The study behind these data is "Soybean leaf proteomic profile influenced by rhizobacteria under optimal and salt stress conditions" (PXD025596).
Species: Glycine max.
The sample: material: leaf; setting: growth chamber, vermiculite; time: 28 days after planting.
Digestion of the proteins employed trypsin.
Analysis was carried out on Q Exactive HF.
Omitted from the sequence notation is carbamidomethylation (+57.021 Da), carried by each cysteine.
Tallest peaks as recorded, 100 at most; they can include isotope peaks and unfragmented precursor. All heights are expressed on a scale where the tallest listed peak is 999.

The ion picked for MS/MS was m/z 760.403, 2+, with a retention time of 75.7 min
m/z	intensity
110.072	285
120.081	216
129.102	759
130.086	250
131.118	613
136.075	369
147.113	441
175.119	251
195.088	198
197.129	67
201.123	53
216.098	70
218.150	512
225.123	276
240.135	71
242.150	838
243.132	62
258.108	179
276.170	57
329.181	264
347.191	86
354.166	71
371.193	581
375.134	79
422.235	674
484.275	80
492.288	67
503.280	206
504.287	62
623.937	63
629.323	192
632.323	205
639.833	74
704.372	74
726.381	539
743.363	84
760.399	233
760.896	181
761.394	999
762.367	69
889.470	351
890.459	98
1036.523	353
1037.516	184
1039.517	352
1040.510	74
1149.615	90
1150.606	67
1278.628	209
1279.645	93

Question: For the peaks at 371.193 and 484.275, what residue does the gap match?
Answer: The residue matching the gap of 113.082 is leucine or isoleucine (L/I), residue mass 113.084.

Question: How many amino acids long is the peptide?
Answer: Its length is 13 residues.

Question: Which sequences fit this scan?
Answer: LQELFKEEGVEAK (confidence 0.99)

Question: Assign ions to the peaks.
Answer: 120.081 [F immonium] | 129.102 [y1-H2O] | 130.086 [y1-NH3] | 147.113 [y1] | 201.123 [y2-NH3] | 218.150 [y2] | 225.123 [b2-NH3] | 242.150 [b2] | 243.132 [internal-EL] | 258.108 [internal-QE] | 276.170 [internal-FK] | 329.181 [y3-H2O] | 347.191 [y3] | 354.166 [b3-NH3] | 371.193 [b3] | 484.275 [b4] | 503.280 [y5] | 504.287 [y5 isotope] | 632.323 [y6] | 639.833 [y11++] | 743.363 [y7-H2O] | 760.399 [precursor++] | 760.896 [precursor++ isotope] | 889.470 [y8] | 1036.523 [y9] | 1149.615 [y10]

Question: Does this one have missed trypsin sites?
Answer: n = 1; after K6.